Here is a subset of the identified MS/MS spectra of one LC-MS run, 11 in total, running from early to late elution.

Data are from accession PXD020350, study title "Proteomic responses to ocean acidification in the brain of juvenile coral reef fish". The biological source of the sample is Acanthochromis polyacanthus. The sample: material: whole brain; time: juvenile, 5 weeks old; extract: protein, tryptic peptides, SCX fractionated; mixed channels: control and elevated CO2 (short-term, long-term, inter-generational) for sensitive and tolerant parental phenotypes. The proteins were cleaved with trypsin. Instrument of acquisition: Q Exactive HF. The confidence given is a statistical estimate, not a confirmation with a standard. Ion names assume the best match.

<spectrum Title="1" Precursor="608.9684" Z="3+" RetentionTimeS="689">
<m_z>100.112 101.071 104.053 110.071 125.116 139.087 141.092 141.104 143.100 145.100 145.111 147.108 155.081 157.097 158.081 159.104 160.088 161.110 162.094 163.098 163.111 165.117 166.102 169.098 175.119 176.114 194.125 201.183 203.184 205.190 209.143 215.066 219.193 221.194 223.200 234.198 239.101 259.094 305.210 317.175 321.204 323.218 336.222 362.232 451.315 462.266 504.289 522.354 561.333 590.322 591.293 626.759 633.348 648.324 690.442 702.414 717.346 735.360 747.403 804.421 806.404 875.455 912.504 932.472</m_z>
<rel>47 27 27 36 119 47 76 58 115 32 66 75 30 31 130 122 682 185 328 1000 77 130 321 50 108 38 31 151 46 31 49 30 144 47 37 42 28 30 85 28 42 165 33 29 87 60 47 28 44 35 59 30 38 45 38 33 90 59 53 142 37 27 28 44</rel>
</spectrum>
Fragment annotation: y1 +R = 175.119; y4 +STV = 462.266; y5 +V = 561.333; y7 +GE = 747.403; y8 +G = 804.421; y9 +A = 875.455; y10 +G = 932.472; b1 +(+304.21)-G = 362.232; b4 +GGD = 591.293; b5 +G = 648.324; b6 +S = 735.360; b7 +A = 806.404; b6-H2O = 717.346; whole tag = 305.210
Call: (+304.21)-GGGDGSASGAGGEVSTVR (confidence 90%)
Modifications: an iTRAQ 8-plex tag on the N-terminus
Error: -4.5 ppm
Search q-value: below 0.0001
Protein match: Immunoglobulin superfamily, member 8 (A0A3Q1FFY7)
Protein positions: 194-211
Organism: Acanthochromis polyacanthus

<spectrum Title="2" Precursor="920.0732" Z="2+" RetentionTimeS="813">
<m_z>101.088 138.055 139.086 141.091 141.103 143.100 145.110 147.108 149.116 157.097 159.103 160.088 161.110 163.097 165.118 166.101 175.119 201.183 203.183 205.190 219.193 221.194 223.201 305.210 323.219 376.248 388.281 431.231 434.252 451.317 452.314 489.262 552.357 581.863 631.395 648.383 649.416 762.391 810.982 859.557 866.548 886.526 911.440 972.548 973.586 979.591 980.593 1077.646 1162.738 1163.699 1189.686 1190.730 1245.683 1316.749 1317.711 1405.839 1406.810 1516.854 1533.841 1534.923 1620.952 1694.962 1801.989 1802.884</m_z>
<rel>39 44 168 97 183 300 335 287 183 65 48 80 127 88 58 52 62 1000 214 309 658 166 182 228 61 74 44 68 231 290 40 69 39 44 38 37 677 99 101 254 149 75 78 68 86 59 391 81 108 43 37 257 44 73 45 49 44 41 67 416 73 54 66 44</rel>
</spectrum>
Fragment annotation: y1 +K(+304.21) = 451.317; y2 +T = 552.357; y3 +P = 649.416; y5 +PL = 859.557; y6 +N = 973.586; b1 +(+304.21)-E = 434.252; b2 +K(+304.21) = 866.548; b3 +N = 980.593; b4 +P = 1077.646; b5 +L = 1190.730; a5 = 1162.738; whole tag = 305.210
Call: (+304.21)-EK(+304.21)NPLPTK(+304.21) (confidence 99%)
Modifications: an iTRAQ 8-plex tag on the N-terminus, an iTRAQ 8-plex tag on K2 and an iTRAQ 8-plex tag on K8
Error: -4.1 ppm
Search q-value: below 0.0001
Protein match: Thymosin beta 2 (A0A3Q1H329)
Protein positions: 39-46
Organism: Acanthochromis polyacanthus

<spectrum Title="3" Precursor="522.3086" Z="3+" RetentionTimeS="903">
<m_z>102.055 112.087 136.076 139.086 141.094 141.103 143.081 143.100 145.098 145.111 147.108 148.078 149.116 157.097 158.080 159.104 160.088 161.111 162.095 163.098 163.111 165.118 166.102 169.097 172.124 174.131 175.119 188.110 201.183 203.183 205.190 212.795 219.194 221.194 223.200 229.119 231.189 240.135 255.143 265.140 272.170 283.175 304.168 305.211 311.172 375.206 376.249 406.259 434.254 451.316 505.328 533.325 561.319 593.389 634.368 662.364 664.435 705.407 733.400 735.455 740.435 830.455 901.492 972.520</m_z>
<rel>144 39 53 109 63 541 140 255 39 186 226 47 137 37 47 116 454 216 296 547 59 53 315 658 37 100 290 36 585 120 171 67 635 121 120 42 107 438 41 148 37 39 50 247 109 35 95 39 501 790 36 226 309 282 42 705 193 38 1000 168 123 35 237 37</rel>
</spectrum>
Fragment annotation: y1 +K(+304.21) = 451.316; y3 +AA = 593.389; y4 +A = 664.435; y5 +A = 735.455; b1 +(+304.21)-E = 434.254; b2 +V = 533.325; b3 +E = 662.364; b4 +A = 733.400; b5 +P = 830.455; b6 +A = 901.492; b7 +A = 972.520; a1 = 406.259; a2 = 505.328; a3 = 634.368; a4 = 705.407; internal-APA = 240.135; internal-APAA = 311.172; immonium E = 102.055; whole tag = 305.211
Call: (+304.21)-EVEAPAAAAK(+304.21) (confidence 99%)
Modifications: an iTRAQ 8-plex tag on the N-terminus and an iTRAQ 8-plex tag on K10
Error: -2.7 ppm
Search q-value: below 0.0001
Protein match: Neuromodulin (A0A3Q1GSC1)
Protein positions: 171-180
Organism: Acanthochromis polyacanthus

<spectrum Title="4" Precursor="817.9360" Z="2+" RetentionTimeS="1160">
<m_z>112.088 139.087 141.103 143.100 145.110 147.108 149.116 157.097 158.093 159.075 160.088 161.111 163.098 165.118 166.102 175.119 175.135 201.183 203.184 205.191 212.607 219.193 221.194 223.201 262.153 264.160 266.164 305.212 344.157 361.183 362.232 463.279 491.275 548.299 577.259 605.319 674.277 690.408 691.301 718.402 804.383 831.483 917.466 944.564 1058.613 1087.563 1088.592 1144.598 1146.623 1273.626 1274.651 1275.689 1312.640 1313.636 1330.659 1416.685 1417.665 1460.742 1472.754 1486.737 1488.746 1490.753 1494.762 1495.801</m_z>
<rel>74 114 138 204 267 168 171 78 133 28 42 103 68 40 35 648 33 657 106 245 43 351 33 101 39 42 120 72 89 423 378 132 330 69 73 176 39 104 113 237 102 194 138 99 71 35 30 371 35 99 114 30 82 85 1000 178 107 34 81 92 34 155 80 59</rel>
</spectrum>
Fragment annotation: y1 +R = 175.119; y3 +GE = 361.183; y5 +SE = 577.259; y6 +N = 691.301; y7 +I = 804.383; y8 +L = 917.466; y10 +GI = 1087.563; y11 +G = 1144.598; y12 +E = 1273.626; b1 +(+304.21)-G = 362.232; b2 +E = 491.275; b3 +G = 548.299; b4 +G = 605.319; b5 +I = 718.402; b6 +L = 831.483; b7 +I = 944.564; b8 +N = 1058.613; b12 = 1460.742; y1-NH3 = 158.093; y3-NH3 = 344.157; y6-NH3 = 674.277; a2 = 463.279; a5 = 690.408; immonium R-NH3 = 112.088; whole tag = 305.212
Call: (+304.21)-GEGGILINSEGER (confidence 99%)
Modifications: an iTRAQ 8-plex tag on the N-terminus
Error: -0.2 ppm
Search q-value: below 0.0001
Protein match: Succinate dehydrogenase [ubiquinone] flavoprotein subunit, mitochondrial (A0A3Q1G2I6)
Protein positions: 312-324
Organism: Acanthochromis polyacanthus

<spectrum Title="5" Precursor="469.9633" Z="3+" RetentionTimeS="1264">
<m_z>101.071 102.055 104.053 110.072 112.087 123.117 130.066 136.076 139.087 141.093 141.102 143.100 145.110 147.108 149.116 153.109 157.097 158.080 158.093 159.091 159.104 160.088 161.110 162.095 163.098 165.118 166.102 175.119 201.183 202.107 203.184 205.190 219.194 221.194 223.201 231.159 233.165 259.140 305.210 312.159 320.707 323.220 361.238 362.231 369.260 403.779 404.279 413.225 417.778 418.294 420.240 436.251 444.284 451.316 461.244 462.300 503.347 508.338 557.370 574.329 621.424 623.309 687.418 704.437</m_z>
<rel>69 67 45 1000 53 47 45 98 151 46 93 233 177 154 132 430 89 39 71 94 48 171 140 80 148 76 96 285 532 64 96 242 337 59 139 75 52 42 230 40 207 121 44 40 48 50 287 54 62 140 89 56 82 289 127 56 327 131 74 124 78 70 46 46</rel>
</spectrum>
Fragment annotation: y1 +R = 175.119; y4 +GQT = 461.244; y5 +I = 574.329; y6 +L = 687.418; b1++ +(+304.21)-R = 231.159; b3++ +LF = 361.238; b4++ +L = 417.778; y1-NH3 = 158.093; y2-NH3 = 259.140; b2-NH3 = 557.370; b3-NH3 = 704.437; immonium Q = 101.071; immonium R-NH3 = 112.087; whole tag = 305.210
Call: (+304.21)-RLFLIGQTR (confidence 90%)
Modifications: an iTRAQ 8-plex tag on the N-terminus
Error: +1.1 ppm
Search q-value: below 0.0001
Protein match: Uncharacterized LOC110964502 (A0A3Q1FUM5)
Protein positions: 169-177
Organism: Acanthochromis polyacanthus

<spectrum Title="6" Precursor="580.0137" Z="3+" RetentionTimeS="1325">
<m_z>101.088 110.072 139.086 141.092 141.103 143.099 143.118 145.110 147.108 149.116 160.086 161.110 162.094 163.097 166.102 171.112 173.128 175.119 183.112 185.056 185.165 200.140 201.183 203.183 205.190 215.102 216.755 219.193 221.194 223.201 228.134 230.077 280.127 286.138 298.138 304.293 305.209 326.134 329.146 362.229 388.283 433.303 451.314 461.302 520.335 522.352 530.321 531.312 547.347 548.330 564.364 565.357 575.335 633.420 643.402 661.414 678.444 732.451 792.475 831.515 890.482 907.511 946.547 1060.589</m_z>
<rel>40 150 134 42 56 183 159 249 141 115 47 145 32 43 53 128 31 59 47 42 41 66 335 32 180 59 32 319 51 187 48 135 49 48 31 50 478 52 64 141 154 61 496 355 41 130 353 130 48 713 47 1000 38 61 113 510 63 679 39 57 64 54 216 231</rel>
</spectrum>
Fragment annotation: y1 +K(+304.21) = 451.314; y2 +N = 565.357; y3 +I = 678.444; y4 +N = 792.475; y5 +D = 907.511; b1 +(+304.21)-G = 362.229; b2 +V = 461.302; b3 +S = 548.330; b4 +I = 661.414; b5 +A = 732.451; b6 +V = 831.515; b7 +D = 946.547; b8 +N = 1060.589; y2-H2O = 547.347; y5-NH3 = 890.482; b3-H2O = 530.321; b4-H2O = 643.402; a2 = 433.303; a3 = 520.335; a4 = 633.420; internal-AV-CO = 143.118; internal-AV = 171.112; internal-NI-CO = 200.140; internal-VD = 215.102; internal-NI = 228.134; internal-DN = 230.077; internal-AVD = 286.138; whole tag = 305.209
Call: (+304.21)-GVSIAVDNINK(+304.21) (confidence 99%)
Modifications: an iTRAQ 8-plex tag on the N-terminus and an iTRAQ 8-plex tag on K11
Error: -3.1 ppm
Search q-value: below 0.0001

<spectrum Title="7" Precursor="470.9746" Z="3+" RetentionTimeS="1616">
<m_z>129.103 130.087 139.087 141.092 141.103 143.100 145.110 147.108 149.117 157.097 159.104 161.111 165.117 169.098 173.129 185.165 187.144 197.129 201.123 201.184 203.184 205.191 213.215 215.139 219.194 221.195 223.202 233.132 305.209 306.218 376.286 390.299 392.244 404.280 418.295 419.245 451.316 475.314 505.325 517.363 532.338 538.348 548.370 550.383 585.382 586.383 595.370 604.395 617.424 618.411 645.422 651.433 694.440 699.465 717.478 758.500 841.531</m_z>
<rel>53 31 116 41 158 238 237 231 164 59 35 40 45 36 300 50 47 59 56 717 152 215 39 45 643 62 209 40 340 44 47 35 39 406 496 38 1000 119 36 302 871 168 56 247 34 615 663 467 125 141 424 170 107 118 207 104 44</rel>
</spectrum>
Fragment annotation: y1 +K(+304.21) = 451.316; y2 +S = 538.348; y3 +G = 595.370; y4 +V = 694.440; b1 +(+304.21)-L = 418.295; b2 +V = 517.363; b3 +S = 604.395; b4 +L = 717.478; b3-H2O = 586.383; b4-H2O = 699.465; a1 = 390.299; whole tag = 305.209
Call: (+304.21)-LVSLVGSK(+304.21) (confidence 99%)
Modifications: an iTRAQ 8-plex tag on the N-terminus and an iTRAQ 8-plex tag on K8
Error: -3.4 ppm
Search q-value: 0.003
Protein match: Proteasome subunit alpha type (A0A3Q1EZV2)
Protein positions: 108-115
Organism: Acanthochromis polyacanthus
Apparently also in the isolation window: (+304.21)-VAGILTVK(+304.21), charge 3, m/z 470.32; its peaks: b2 = 475.314; b3 = 532.338; y2 = 550.383; b4 = 645.422; y3 = 651.433; b5 = 758.500

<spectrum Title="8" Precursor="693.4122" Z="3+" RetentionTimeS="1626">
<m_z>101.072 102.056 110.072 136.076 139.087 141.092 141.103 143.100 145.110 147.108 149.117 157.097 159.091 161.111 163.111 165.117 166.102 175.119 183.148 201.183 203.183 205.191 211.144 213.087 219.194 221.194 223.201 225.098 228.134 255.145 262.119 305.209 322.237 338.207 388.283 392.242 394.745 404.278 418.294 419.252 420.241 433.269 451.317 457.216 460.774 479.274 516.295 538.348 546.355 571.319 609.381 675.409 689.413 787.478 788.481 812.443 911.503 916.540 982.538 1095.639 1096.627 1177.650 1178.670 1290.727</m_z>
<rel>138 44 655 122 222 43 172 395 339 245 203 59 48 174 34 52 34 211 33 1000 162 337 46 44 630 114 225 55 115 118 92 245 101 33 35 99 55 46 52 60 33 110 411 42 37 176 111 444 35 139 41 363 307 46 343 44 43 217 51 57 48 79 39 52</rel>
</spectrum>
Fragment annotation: y1 +K(+304.21) = 451.317; y2 +S = 538.348; y3 +H = 675.409; y3++ = 338.207; y4++ +L = 394.745; b1 +(+304.21)-S = 392.242; b2 +S = 479.274; b4 +PL = 689.413; b5 +V = 788.481; b6 +Q = 916.540; b8 +FN = 1177.650; b9 +L = 1290.727; immonium Q = 101.072; immonium H = 110.072; whole tag = 305.209
Call: (+304.21)-SSPLVQFNLLHSK(+304.21) (confidence 99%)
Modifications: an iTRAQ 8-plex tag on the N-terminus and an iTRAQ 8-plex tag on K13
Error: +0.1 ppm
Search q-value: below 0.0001

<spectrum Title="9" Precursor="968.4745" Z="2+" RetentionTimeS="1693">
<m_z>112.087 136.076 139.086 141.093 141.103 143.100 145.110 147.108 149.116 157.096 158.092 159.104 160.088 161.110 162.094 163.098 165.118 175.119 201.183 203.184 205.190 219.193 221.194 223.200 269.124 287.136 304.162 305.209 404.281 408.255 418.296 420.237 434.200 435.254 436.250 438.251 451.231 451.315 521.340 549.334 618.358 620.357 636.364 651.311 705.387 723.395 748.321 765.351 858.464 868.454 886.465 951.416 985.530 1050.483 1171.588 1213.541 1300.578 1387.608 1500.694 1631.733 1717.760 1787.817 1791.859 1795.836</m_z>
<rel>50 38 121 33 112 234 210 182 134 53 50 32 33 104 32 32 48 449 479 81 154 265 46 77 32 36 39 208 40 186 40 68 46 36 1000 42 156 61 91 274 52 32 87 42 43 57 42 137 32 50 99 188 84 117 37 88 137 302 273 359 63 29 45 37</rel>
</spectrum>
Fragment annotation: y1 +R = 175.119; y2 +E = 304.162; y3 +F = 451.231; y5 +AE = 651.311; y6 +N = 765.351; y8 +GE = 951.416; y9 +V = 1050.483; y10 +Y = 1213.541; y11 +S = 1300.578; y12 +S = 1387.608; y13 +I = 1500.694; b1 +(+304.21)-M = 436.250; b2 +I = 549.334; b3 +S = 636.364; b4 +S = 723.395; b5 +Y = 886.465; b6 +V = 985.530; b8 +GE = 1171.588; y1-NH3 = 158.092; y2-NH3 = 287.136; y3-NH3 = 434.200; y6-NH3 = 748.321; b3-H2O = 618.358; b4-H2O = 705.387; b5-H2O = 868.454; a1 = 408.255; a2 = 521.340; a5 = 858.464; internal-VG = 157.096; immonium R-NH3 = 112.087; immonium Y = 136.076; whole tag = 305.209
Call: (+304.21)-MISSYVGENAEFER (confidence 99%)
Modifications: an iTRAQ 8-plex tag on the N-terminus
Error: -0.3 ppm
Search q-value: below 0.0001

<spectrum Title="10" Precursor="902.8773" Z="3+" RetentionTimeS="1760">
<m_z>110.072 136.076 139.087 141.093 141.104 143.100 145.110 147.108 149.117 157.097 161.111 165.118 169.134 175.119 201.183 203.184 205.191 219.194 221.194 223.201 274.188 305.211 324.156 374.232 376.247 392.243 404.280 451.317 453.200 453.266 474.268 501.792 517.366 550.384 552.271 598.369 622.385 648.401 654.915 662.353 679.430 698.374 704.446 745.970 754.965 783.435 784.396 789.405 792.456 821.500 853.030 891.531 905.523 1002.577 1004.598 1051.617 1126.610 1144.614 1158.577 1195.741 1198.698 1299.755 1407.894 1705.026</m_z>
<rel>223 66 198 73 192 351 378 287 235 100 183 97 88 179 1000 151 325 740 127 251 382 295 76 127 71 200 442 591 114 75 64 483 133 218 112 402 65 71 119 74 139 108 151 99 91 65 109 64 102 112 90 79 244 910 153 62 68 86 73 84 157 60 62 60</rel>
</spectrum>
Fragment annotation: y1 +K(+304.21) = 451.317; y2 +V = 550.384; y3 +E = 679.430; y5 +PE = 905.523; y5++ = 453.266; y6 +P = 1002.577; y6++ = 501.792; y8 +PV = 1198.698; y9 +T = 1299.755; b1 +(+304.21)-V = 404.280; b2 +L = 517.366; b3 +M = 648.401; b5 +K(+304.21)D = 1195.741; b5++ = 598.369; b6++ +I = 654.915; b7 +V = 1407.894; b7++ = 704.446; b8++ +T = 754.965; b10++ +PV = 853.030; b8-H2O++ = 745.970; internal-PPE = 324.156; internal-PPEE = 453.200; internal-LMK(+304.21)D = 792.456; whole tag = 305.211
Call: (+304.21)-VLMK(+304.21)DIVTPVPPEEVK(+304.21) (confidence 99%)
Modifications: an iTRAQ 8-plex tag on the N-terminus, an iTRAQ 8-plex tag on K4 and an iTRAQ 8-plex tag on K16
Error: -2.5 ppm
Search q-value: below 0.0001

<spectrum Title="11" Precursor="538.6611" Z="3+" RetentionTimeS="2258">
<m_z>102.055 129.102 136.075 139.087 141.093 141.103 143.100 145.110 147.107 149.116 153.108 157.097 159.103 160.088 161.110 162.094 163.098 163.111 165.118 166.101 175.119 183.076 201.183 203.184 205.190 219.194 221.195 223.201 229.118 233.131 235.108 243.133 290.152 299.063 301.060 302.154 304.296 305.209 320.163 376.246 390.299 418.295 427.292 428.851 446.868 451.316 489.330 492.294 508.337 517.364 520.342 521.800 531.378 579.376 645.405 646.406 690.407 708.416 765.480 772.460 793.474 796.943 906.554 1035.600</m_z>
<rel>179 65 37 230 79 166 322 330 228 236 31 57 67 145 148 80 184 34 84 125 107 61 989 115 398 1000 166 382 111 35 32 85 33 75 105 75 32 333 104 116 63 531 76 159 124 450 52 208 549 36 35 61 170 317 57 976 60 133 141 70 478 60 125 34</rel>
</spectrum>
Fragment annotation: y1 +K(+304.21) = 451.316; y2 +G = 508.337; y3 +A = 579.376; y4 +E = 708.416; b1 +(+304.21)-L = 418.295; b2 +I = 531.378; b3 +D = 646.406; b4 +F = 793.474; b5 +L = 906.554; b6 +E = 1035.600; y4-H2O = 690.407; a1 = 390.299; a4 = 765.480; immonium E = 102.055; whole tag = 305.209
Call: (+304.21)-LIDFLEAGK(+304.21) (confidence 99%)
Modifications: an iTRAQ 8-plex tag on the N-terminus and an iTRAQ 8-plex tag on K9
Error: -2.2 ppm
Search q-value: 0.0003